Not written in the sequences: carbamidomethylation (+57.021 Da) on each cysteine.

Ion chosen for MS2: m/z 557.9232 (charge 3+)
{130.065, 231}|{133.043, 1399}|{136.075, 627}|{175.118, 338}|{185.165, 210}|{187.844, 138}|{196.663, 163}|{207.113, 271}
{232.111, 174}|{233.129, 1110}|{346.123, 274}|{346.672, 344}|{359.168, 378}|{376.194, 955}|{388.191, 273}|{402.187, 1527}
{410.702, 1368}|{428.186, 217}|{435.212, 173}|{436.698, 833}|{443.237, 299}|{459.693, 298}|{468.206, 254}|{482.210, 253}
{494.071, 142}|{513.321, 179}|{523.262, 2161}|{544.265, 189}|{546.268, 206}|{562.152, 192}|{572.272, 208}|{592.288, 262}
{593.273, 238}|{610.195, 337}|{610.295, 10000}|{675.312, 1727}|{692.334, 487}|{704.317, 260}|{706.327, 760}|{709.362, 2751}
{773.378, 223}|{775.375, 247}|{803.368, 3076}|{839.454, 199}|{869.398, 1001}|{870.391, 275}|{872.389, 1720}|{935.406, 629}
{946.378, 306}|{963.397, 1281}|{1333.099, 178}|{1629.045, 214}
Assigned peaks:
* 133.043 = immonium C(cam)
* 175.118 = y1
* 233.129 = a2
* 346.672 = y6-NH3++
* 359.168 = y3-NH3
* 376.194 = y3
* 402.187 = b6++
* 482.210 = b7++
* 523.262 = y4
* 546.268 = b4
* 592.288 = y5-H2O
* 593.273 = y5-NH3
* 610.295 = y5
* 675.312 = b5
* 692.334 = y6-NH3
* 706.327 = y11++
* 709.362 = y6
* 775.375 = a6
* 803.368 = b6
* 869.398 = y7
* 935.406 = a7
* 946.378 = b7-NH3
* 963.397 = b7
Peptide: (+26.02)-SFREEQCVSFNSR 85%
Theoretical neutral mass: 1670.7471 Da; Precursor mass error: +0.4 ppm; Share of listed intensity explained: 76%; Bond coverage: 9 of 12; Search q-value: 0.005; Order taken from the database: S1-F2, R3-E4, N11-S12

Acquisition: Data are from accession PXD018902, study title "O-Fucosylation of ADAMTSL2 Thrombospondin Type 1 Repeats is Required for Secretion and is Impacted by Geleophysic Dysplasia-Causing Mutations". Sampled organism(s): Mus musculus. Experimental condition: strain: HEK293T (expression host); material: purified recombinant ADAMTSL2-Myc-6xHis protein. Proteolysis was carried out with trypsin. Acquired on Q Exactive with HCD.